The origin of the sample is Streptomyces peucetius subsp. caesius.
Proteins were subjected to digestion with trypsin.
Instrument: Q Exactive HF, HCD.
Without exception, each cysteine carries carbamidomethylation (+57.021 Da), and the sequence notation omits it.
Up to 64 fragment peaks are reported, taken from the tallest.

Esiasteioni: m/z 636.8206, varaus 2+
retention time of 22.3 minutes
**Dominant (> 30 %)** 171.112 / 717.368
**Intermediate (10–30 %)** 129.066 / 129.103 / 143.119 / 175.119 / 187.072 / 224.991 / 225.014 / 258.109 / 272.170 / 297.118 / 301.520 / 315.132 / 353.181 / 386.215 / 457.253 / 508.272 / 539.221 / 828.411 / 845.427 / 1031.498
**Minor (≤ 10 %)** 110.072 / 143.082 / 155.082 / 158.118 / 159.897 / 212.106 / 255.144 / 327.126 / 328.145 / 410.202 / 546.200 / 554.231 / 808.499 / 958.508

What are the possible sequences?
VAAGEQPYANPR - 99%

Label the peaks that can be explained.
129.066: int(AG), 143.082: int(AA), 143.119: a2, 171.112: b2, 175.119: y1, 187.072: int(GE), 255.144: y2-NH3, 258.109: int(EQ), 272.170: y2, 297.118: int(GEQ-H2O), 315.132: int(GEQ), 386.215: y3, 410.202: b5-H2O, 457.253: y4, 717.368: y6, 845.427: y7, 1031.498: y9

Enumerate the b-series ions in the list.
b2.

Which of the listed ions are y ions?
y1, y2, y3, y4, y6, y7 and y9.

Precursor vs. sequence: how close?
m/z (calc) = 636.8202; error = +0.6 ppm.

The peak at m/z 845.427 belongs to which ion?
m/z 845.427 = y7; the last 7 residues (QPYANPR), charge 1+.